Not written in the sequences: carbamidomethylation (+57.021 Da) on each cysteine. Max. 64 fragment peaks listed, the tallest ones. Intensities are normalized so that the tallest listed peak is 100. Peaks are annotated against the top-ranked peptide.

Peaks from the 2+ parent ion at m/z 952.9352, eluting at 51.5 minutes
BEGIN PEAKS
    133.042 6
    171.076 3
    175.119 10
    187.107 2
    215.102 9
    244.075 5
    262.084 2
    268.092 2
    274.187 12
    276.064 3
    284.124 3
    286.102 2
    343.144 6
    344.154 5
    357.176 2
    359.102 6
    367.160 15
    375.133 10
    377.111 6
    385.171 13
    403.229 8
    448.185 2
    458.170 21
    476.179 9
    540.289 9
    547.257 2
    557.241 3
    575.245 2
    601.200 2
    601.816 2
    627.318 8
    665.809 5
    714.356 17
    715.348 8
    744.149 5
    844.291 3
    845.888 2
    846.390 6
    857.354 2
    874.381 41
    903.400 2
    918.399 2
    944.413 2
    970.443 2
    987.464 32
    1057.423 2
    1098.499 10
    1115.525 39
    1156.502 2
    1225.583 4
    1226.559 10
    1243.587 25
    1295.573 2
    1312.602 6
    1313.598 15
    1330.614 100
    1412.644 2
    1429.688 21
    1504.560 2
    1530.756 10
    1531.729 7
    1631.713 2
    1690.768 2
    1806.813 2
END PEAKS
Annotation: 1330.614 y11, 874.381 y7, 1115.525 y9, 987.464 y8, 1243.587 y10, 1429.688 y12, 458.170 b4-H2O, 714.356 y6, 1313.598 y11-NH3, 274.187 y2, 1226.559 y10-NH3, 375.133 b3, 175.119 y1, 1530.756 y13, 1098.499 y9-NH3, 476.179 b4, 215.102 b2, 540.289 y4, 403.229 y3, 627.318 y5, 715.348 y12^2, 377.111 DCT internal, 359.102 DCT-H2O internal, 1312.602 y11-H2O, 133.042 imm. C(cam), 244.075 CT-H2O internal, 665.809 y11^2, 344.154 SQQ internal, 1225.583 y10-H2O, 276.064 DC internal, 557.241 b5-H2O, 575.245 b5, 1690.768 y14, 547.257 a5, 944.413 precursor-NH3^2, 918.399 b8, 187.107 a2, 1412.644 y12-NH3, 970.443 y8-NH3, 262.084 CT internal, 845.888 y14^2, 857.354 y7-NH3, 903.400 y15^2, 448.185 a4
Ranked matches:
1. VDCTVSQQLCSSHEVR	0.99
Modified residues: only the fixed ones
Chemical formula: C75H125N25O29S2
Monoisotopic mass: 1903.8516 Da
Precursor error: +2.2 ppm
Backbone bonds with an ion: 15 of 15
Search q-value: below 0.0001
Protein's organism: Mytilus edulis
Precursor neutral mass: 1903.856 Da
Order not shown by the fragments: none

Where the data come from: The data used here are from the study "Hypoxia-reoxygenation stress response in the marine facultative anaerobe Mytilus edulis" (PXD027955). The origin of the sample is Mytilus edulis. Conditions of this sample: material: digestive gland mitochondria; extract: phosphoprotein enrichment; treatment: hypoxia-reoxygenation (10 min anoxia, 15 min reoxygenation). Digested with trypsin. Measurements were performed with Q Exactive as the instrument.